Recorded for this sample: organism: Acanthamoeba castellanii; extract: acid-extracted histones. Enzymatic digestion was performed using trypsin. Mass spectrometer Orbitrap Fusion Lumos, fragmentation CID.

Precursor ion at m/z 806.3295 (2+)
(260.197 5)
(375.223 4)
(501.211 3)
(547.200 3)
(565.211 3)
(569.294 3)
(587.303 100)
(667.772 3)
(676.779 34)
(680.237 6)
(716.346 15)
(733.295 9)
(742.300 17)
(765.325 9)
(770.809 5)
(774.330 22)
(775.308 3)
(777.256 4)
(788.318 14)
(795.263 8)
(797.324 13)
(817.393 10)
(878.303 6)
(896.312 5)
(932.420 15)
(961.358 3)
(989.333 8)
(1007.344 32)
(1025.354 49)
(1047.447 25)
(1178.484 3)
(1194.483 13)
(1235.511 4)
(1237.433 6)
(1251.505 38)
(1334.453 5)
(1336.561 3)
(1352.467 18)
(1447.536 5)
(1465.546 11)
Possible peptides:
* AGMTGM[+15.9949]DDTEPDDIK, probability 0.65
* AGM[+15.9949]TGMDDTEPDDIK, probability 0.30
The site of the modification is ambiguous.
Source protein: Uncharacterized protein (NVIE_027300, A0A060HVE3)
Position in protein: 49-63
Neutral mass: 1610.644 Da
Peak annotations, assuming the first: 260.197 y2+ | 375.223 y3+ | 501.211 b6-CH4SO+ | 547.200 b6-H2O+ | 565.211 b6+ | 569.294 y5-H2O+ | 587.303 y5+ | 667.772 y12-H2O++ | 676.779 y12++ | 680.237 b7+ | 716.346 y6+ | 733.295 y13-H2O++ | 742.300 y13++ | 770.809 y14++ | 774.330 precursor-CH4SO++ | 777.256 b8-H2O+ | 795.263 b8+ | 797.324 precursor-H2O++ | 817.393 y7+ | 878.303 b9-H2O+ | 896.312 b9+ | 932.420 y8+ | 961.358 b10-CH4SO+ | 1007.344 b10-H2O+ | 1025.354 b10+ | 1047.447 y9+ | 1194.483 y10+ | 1237.433 b12+ | 1251.505 y11+ | 1334.453 b13-H2O+ | 1352.467 b13+ | 1447.536 b14-H2O+ | 1465.546 b14+